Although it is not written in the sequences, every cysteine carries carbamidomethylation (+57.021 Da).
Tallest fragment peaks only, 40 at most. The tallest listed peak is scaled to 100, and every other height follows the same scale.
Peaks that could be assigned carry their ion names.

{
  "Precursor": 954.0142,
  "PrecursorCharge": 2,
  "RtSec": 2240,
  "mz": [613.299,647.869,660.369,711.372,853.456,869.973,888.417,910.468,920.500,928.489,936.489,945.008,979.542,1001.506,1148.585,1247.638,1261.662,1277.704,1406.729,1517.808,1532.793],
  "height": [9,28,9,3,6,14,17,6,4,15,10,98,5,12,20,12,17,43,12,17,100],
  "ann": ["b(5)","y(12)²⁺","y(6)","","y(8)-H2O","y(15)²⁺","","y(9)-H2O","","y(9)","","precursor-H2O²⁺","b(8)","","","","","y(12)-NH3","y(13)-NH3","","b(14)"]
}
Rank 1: APW(ox)LEPLRGPNGLDLSR
Conf.: tentative
Other contenders: -

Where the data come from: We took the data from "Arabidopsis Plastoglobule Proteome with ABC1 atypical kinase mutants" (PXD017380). The sample analysed here came from Arabidopsis thaliana. Recorded for this sample: strain: Col-0; time: 2.5 weeks growth; medium: soil, 16 hour photoperiod. Digestion was done with trypsin. The mass spectrometer was Q Exactive.